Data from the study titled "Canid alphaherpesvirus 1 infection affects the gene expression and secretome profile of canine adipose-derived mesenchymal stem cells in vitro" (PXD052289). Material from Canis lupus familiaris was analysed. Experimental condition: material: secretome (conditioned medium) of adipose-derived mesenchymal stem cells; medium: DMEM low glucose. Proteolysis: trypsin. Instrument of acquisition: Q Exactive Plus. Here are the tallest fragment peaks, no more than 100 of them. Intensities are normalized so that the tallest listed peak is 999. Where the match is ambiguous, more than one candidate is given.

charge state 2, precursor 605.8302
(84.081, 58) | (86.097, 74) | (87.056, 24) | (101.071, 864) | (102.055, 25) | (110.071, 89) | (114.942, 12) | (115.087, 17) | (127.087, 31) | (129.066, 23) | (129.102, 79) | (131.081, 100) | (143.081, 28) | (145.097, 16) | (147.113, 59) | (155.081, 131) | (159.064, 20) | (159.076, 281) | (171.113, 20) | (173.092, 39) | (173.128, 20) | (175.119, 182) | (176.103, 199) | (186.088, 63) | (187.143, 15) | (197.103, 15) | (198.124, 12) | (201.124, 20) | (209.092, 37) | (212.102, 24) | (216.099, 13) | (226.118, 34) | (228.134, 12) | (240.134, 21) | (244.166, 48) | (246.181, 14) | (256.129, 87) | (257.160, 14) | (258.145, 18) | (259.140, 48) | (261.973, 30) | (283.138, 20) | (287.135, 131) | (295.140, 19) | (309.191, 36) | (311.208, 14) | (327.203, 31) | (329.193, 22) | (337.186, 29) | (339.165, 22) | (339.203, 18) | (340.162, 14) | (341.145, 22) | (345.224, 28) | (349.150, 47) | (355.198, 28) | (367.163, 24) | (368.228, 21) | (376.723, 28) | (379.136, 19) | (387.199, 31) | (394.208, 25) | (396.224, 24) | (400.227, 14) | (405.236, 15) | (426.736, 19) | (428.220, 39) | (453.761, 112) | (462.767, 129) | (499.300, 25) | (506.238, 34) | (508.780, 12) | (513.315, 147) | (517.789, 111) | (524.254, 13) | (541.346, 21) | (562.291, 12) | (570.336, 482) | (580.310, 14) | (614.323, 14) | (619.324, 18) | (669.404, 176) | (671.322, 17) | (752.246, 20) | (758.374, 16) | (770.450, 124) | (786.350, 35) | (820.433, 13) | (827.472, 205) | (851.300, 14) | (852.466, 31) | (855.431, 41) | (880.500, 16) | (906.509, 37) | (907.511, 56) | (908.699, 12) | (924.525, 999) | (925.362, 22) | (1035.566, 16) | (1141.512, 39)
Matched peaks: 86.097 = imm L/I | 101.071 = imm Q | 127.087 = internal PG-CO | 129.066 = internal AG | 131.081 = a2 | 155.081 = internal PG | 159.076 = b2 | 171.113 = internal GI | 173.128 = internal TV-CO | 175.119 = y1 | 186.088 = internal GQ | 198.124 = internal QP-CO | 201.124 = internal TV | 226.118 = internal QP | 240.134 = internal GTV-H2O | 256.129 = internal PGT | 258.145 = internal GTV | 259.140 = a3 | 283.138 = internal GQP | 287.135 = b3 | 339.203 = internal PAGI | 340.162 = internal GQPG | 345.224 = y3 | 355.198 = internal PGTV | 367.163 = b4-NH3 | 376.723 = y8-H2O++ | 405.236 = y9-H2O++ | 453.761 = y10-H2O++ | 462.767 = y10++ | 513.315 = y5 | 517.789 = y11-H2O++ | 570.336 = y6 | 669.404 = y7 | 770.450 = y8 | 827.472 = y9 | 906.509 = y10-H2O | 924.525 = y10 | 1035.566 = y11-NH3
Best hit: TGQPGTVGPAGIR
Probability: 99%
Close rivals: -
Modifications: none; Molecular formula: C51H87N17O17; Theoretical neutral mass: 1209.6466 Da; Bonds covered: 9 of 12; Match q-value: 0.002; Taxon: Canis lupus; Order not fixed by the main ion series: T1-G2, P9-A10, G11-I12